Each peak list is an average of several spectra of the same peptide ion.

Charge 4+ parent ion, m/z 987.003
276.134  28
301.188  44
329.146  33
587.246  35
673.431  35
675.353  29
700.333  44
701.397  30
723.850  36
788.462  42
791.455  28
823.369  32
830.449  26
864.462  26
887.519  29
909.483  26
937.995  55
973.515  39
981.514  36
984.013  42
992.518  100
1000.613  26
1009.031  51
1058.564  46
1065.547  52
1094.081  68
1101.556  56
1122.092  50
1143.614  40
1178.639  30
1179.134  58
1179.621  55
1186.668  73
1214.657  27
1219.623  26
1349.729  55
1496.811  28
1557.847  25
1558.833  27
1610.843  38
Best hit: YTLQEGMPGLENLALIPGC[+57.0215]VGSSPIQNIGAYGVELQR
Probability: 60%
Fragment annotation:
mz,ion
992.518,y9+
1101.556,y21++
823.369,b7+
701.397,y6+
1558.833,y14+ isotope
864.462,y7+
1557.847,y14+

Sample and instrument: Source species: Escherichia coli. These are HCD spectra.